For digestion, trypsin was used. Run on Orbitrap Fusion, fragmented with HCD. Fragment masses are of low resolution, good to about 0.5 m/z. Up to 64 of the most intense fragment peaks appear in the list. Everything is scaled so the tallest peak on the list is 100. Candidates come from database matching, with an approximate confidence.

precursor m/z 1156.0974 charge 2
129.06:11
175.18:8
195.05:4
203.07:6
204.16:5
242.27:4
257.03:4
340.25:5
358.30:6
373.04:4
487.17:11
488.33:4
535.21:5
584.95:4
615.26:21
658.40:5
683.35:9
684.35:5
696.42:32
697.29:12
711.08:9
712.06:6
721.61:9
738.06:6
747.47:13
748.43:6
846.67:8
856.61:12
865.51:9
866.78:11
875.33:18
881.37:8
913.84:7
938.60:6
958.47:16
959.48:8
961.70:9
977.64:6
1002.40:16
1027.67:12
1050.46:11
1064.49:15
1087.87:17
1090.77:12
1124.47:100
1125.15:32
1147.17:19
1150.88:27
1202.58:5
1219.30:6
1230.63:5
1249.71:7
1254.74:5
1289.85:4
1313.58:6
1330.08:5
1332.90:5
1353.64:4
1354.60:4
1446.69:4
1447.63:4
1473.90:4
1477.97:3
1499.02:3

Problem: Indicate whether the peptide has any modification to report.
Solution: Yes. Present: oxidation on M18.

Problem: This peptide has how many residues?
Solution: 21 residues in total.

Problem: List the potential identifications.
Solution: HGYEKPTPIQTQAIPAIM(+15.99)SGR
P(correct): 0.99

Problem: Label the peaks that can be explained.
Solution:
mz,ion
175.18,y1
195.05,b2
340.25,b3-H2O
358.30,b3
487.17,b4
488.33,b4 13C
615.26,b5
747.47,y7
748.43,y7 13C
977.64,y18(2+)
1087.87,y20(2+)
1147.17,precursor-H2O(2+)